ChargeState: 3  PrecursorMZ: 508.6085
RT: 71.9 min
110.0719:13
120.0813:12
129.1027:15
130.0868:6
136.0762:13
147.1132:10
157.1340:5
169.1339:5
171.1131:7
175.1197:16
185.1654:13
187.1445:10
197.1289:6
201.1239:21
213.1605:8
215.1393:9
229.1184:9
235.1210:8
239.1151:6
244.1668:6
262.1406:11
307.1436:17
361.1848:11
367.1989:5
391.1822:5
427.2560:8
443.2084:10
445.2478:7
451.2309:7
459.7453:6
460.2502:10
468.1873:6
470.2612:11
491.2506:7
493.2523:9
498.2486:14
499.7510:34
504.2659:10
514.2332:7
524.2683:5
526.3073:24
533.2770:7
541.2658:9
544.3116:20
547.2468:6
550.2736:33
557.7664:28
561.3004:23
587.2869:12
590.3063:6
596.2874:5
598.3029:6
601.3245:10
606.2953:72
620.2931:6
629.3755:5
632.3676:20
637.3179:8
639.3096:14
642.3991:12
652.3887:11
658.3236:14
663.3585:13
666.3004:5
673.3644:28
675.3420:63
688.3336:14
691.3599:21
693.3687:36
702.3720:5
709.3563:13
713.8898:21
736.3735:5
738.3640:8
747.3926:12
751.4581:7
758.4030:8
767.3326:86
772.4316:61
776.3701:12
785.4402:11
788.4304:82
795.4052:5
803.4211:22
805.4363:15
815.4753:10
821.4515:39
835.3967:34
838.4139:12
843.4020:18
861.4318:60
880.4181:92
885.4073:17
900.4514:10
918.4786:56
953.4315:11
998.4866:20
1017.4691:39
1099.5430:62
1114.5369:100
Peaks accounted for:
m/z 110.0719: H immonium
m/z 129.1027: y(1)-H2O
m/z 130.0868: y(1)-NH3
m/z 147.1132: y(1)
m/z 171.1131: a(2)
m/z 262.1406: y(2)
m/z 391.1822: y(3)
m/z 499.7510: y(8) 2+
m/z 504.2659: y(4)
m/z 541.2658: y(9)-H2O 2+
m/z 550.2736: y(9) 2+
m/z 598.3029: y(10)-NH3 2+
m/z 632.3676: y(5)
m/z 663.3585: y(11) 2+
m/z 713.8898: y(12) 2+
m/z 747.3926: y(6)
m/z 861.4318: y(7)
m/z 998.4866: y(8)
m/z 1099.5430: y(9)
Sequence: PTLITHNDKLEDK [confident]
Mods: none
Elemental formula: C66H110N18O23
Precursor mass error: +3.0 ppm
Bonds covered: 11 of 12
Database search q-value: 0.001
From protein: Ribosomal protein (BN1205_030320, B9PZT4)
Protein positions: 134-146
Observed mass: 1522.804 Da

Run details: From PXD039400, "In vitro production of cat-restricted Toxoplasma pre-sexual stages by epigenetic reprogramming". Species listed for the study: Homo sapiens and Toxoplasma gondii RH. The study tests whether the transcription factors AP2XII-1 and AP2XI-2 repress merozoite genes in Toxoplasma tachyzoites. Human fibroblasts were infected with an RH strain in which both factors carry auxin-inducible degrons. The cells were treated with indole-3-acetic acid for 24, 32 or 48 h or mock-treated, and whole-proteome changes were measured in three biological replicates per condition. Sample details: strain: RH AP2XII-1 mAID / AP2XI-2 mAID; material: infected human foreskin fibroblast cells; genotype: AP2XII-1 and AP2XI-2 conditional double knockdown (auxin-inducible degron); treatment: indole-3-acetic acid (AP2 depletion); time: 48 h; medium: DMEM with 10% fetal bovine serum. Digested with trypsin. Acquired on Q Exactive HF.